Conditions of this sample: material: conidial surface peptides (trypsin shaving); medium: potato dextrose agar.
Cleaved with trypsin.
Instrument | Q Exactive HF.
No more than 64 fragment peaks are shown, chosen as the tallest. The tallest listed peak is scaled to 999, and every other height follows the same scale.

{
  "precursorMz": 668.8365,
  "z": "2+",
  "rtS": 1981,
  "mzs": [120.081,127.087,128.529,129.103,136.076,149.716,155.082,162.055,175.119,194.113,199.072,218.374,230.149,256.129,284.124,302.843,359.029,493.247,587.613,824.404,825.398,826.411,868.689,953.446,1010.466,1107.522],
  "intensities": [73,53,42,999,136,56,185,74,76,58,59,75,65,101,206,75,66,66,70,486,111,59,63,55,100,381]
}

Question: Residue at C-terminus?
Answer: Arginine [R].

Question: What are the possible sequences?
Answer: TKPGEPAYFGNR
Estimated confidence: confident

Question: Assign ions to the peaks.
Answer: 120.081 = F immonium; 136.076 = Y immonium; 175.119 = y1; 230.149 = b2; 284.124 = internal PGE; 493.247 = y4; 824.404 = y7; 826.411 = b8-H2O; 953.446 = y8; 1010.466 = y9; 1107.522 = y10

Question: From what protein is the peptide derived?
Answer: Cytosolic Cu/Zn superoxide dismutase, putative (CNMCM8927_001907, A0AAN6BKR6, Aspergillus lentulus), residues 157 to 168 (not unique: other genes encoding it, 2).

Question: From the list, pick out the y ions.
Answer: y1, y4, y7, y8, y9 and y10.

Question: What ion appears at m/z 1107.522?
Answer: m/z: 1107.522 | Ion: y10 | Description: the last 10 residues (PGEPAYFGNR), charge 1+

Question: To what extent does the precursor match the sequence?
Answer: m/z (calc) = 668.8359; error = +1.0 ppm.